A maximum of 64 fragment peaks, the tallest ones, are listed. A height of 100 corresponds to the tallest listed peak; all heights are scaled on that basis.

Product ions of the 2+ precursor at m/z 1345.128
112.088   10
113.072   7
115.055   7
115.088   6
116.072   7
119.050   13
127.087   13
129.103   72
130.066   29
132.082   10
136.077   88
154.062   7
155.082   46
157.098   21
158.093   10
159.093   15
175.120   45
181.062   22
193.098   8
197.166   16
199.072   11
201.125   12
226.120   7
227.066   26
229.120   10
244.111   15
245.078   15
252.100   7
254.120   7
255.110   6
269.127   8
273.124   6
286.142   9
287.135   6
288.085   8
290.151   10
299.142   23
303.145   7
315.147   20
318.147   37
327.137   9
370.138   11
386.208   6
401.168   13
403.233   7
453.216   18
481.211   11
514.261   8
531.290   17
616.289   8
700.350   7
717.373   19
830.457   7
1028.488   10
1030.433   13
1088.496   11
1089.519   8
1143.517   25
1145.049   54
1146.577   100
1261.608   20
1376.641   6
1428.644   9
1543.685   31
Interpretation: GVEDIPGYYYRDDGMQIWGAVER
Est. probability: 99%
Other possibilities: n/a
Mods: none | Elemental formula: C120H173N31O38S | Monoisotopic mass: 2688.2279 Da | Matched intensity: 74% | Taxon: Homo sapiens | Order taken from the database: G1-V2, P6-R11, G14-Q16, G19-A20, V21-E22
Identified fragments:
112.088  imm R-NH3
127.087  int. PG-CO
129.103  a2
136.077  imm Y
155.082  int. PG
157.098  b2
158.093  y1-NH3
159.093  imm W
175.120  y1
201.125  int. VE-CO
227.066  int. ED-H2O
229.120  int. VE
244.111  int. WG
245.078  int. ED
286.142  b3
287.135  y2-NH3
288.085  int. DDG
299.142  int. YY-CO
315.147  int. WGA
318.147  int. PGY
327.137  int. YY
386.208  y3-NH3
401.168  b4
403.233  y3
481.211  int. PGYY
514.261  y5-NH3
531.290  y5
700.350  y6-NH3
717.373  y6
830.457  y7
1088.496  y18++
1145.049  y19++
1146.577  y10
1261.608  y11
1376.641  y12
1428.644  b12
1543.685  b13

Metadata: The sample analysed here came from Homo sapiens. Protease used: trypsin. The peptide ions were fragmented by HCD.